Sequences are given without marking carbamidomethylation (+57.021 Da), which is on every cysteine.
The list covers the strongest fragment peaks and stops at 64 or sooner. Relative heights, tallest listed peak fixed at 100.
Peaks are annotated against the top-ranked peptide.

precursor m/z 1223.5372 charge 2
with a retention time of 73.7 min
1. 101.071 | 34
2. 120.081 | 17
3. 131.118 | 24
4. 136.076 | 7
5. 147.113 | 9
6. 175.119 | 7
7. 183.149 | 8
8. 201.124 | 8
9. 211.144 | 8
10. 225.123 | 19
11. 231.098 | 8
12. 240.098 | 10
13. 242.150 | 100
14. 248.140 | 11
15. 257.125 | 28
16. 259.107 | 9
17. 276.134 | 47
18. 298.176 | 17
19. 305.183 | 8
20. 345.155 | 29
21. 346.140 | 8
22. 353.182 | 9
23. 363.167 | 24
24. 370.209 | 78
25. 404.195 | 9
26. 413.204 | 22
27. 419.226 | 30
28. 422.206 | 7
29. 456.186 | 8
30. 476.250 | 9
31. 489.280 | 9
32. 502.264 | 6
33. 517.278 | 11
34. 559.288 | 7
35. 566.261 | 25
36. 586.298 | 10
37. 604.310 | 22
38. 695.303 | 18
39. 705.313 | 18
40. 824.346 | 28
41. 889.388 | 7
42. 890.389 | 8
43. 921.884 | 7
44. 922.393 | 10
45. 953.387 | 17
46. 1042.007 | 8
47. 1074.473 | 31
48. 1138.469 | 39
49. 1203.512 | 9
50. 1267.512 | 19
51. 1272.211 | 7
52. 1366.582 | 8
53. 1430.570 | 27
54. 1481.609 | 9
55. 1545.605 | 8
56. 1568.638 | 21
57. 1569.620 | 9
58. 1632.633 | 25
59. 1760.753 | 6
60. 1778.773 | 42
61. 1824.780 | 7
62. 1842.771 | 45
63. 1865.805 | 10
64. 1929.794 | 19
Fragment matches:
y1	147.11
y3	305.18
y4	419.23
y5	566.26
y6	695.30
y7	824.35
y8	953.39
y10	1138.47
y11	1267.51
y12	1430.57
y13	1545.61
y14	1632.63
y16	1842.77
y16++	921.88
y17	1929.79
b2	242.15
b3	370.21
b4	517.28
b5	604.31
y5-CH4SO	502.26
y8-CH4SO	889.39
y10-CH4SO	1074.47
y11-CH4SO	1203.51
y12-CH4SO	1366.58
y13-CH4SO	1481.61
y14-CH4SO	1568.64
y16-CH4SO	1778.77
y17-CH4SO	1865.81
b2-NH3	225.12
b3-NH3	353.18
b5-H2O	586.30
a4	489.28
int PL-CO	183.15
int LS	201.12
int PL	211.14
int QF-CO	248.14
int QQ	257.13
int QF	276.13
int SPL	298.18
int QFS-H2O	345.16
int QFS	363.17
int QQF	404.20
int PLSD	413.20
int PLSDYE	705.31
immonium Q	101.07
immonium F	120.08
immonium Y	136.08
y16++ M+1	922.39
What it could be:
- LQQFSPLSDYEGQEEEM(ox)NGTK (near certain, 99%)
Mods: oxidation on M17
Precursor mass error: -1.8 ppm
Source protein: Protein TASOR (TASOR, Q9UK61)
Residues: 629-649
Taxon: Homo sapiens
Neutral mass: 2445.060 Da

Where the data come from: In terms of species, the sample is from Homo sapiens. Experimental condition: material: T lymphocyte nuclei; extract: TiO2 phosphopeptide enrichment; silac mix: resting vs IL-2 stimulated 5 min. Peptides were produced with trypsin as the protease. Fragmentation method: HCD.